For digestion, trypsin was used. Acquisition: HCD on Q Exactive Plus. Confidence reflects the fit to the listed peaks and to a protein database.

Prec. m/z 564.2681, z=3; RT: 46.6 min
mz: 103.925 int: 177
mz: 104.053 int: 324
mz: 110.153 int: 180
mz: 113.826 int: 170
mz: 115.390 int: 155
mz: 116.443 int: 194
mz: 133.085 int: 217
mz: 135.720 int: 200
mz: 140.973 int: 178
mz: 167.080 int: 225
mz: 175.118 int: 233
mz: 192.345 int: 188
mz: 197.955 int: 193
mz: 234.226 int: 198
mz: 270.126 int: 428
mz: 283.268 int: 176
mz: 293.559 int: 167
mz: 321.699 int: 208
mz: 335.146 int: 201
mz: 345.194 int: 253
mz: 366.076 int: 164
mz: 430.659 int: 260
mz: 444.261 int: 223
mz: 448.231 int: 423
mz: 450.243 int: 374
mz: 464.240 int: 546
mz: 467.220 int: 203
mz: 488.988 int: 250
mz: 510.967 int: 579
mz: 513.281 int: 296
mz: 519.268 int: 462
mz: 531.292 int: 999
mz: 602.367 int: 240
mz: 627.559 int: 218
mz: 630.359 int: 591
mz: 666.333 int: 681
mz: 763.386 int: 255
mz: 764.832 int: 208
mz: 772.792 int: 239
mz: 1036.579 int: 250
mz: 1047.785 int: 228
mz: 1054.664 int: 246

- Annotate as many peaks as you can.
  imm. M 104.05; y1 175.12; y2 335.15; b1 345.19; b2 444.26; y3 448.23; b3-H2O 513.28; y4 519.27; b3 531.29; a4 602.37; b4 630.36; y5 666.33; y6 763.39

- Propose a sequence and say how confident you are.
  [+229.1629]-DVSVMS[+79.9663]PFALC[+57.0215]R, near certain, 99%

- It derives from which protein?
  Zinc finger protein 827 (znf827, A0A8M2B762), residues 584 to 595.

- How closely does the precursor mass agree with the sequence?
  m/z calculated: 564.2680. Resulting error: +0.1 ppm.